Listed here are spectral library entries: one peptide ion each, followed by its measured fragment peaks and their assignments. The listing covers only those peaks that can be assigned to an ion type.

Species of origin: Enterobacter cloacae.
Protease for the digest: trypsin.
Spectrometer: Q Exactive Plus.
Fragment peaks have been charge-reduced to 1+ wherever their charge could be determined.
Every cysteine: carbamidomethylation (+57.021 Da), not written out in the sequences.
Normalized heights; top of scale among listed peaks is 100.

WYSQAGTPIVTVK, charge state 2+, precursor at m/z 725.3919
101.0714 [6] [imm Q] / 129.1026 [13] [y1-H2O] / 130.0866 [7] [y1-NH3] / 136.0760 [85] [imm Y] / 147.1132 [17] [y1] /
159.0920 [47] [imm W] / 183.1490 [6] [int PI-CO] / 185.1652 [12] [int IV-CO] / 201.1239 [7] [int VT] / 211.1449 [3] [int PI] /
213.1599 [7] [int IV] / 216.0980 [12] [int SQ] / 246.1806 [5] [y2] / 310.2133 [7] [int PIV] / 322.1555 [100] [a2] /
347.2299 [21] [y3] / 350.1509 [23] [b2] / 419.1687 [4] [b3-H2O] / 437.1808 [11] [b3] / 446.2986 [17] [y4] /
498.2954 [4] [y10-H2O 2+] / 619.2526 [3] [b5-NH3] / 636.2798 [4] [b5] / 656.4361 [46] [y6] / 716.8749 [4] [precursor-NH3 2+] /
757.4816 [8] [y7] / 814.5050 [54] [y8] / 885.5406 [36] [y9] / 996.5748 [8] [y10-NH3] / 1013.6050 [9] [y10] /
1082.6252 [11] [y11-H2O] / 1100.6331 [89] [y11] / 1263.6906 [16] [y12]
Probability correct: 99%

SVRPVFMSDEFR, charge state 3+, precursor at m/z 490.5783
102.0556 [9] [imm E] / 104.0535 [31] [imm M] / 112.0877 [4] [imm R-NH3] / 120.0813 [100] [imm F] / 158.0924 [7] [y1-NH3] /
159.1132 [12] [a2] / 169.1340 [6] [int PV-CO] / 175.1194 [28] [y1] / 187.1080 [12] [b2] / 197.1289 [7] [int PV] /
203.0670 [4] [int SD] / 305.1611 [5] [y2-NH3] / 322.1881 [29] [y2] / 332.1116 [2] [int SDE] / 433.2168 [4] [y3-H2O] /
451.2313 [26] [y3] / 511.3364 [26] [a5] / 539.3311 [50] [b5] / 566.2542 [19] [y4] / 653.2891 [77] [y5] /
658.4066 [31] [a6] / 686.4009 [76] [b6] / 784.3293 [25] [y6] / 789.4455 [7] [a7] / 817.4387 [8] [b7] /
931.3971 [3] [y7]
Probability correct: 99%

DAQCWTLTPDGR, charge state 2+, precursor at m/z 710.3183
101.0715 [30] [imm Q] / 133.0434 [3] [imm C(cam)] / 159.0764 [17] [a2] / 159.0919 [8] [imm W] / 175.1192 [24] [y1] /
187.0719 [22] [b2] / 197.1289 [5] [int TL-H2O] / 200.1040 [5] [int AQ] / 213.0874 [3] [int PD] / 215.1392 [6] [int TL] /
232.1408 [82] [y2] / 289.0970 [8] [int QC] / 297.1195 [3] [b3-H2O] / 315.1303 [21] [b3] / 319.1232 [7] [int CW-CO] /
347.1178 [11] [int CW] / 347.1675 [28] [y3] / 426.2085 [3] [y4-H2O] / 427.1943 [5] [y4-NH3] / 444.2209 [100] [y4] /
475.1604 [17] [b4] / 527.2629 [3] [y5-H2O] / 545.2685 [30] [y5] / 640.3422 [4] [y6-H2O] / 658.3539 [37] [y6] /
741.3896 [6] [y7-H2O] / 759.4005 [78] [y7] / 945.4792 [64] [y8] / 1087.4939 [5] [y9-H2O] / 1105.5103 [44] [y9] /
1215.5590 [16] [y10-H2O]
Probability correct: 99%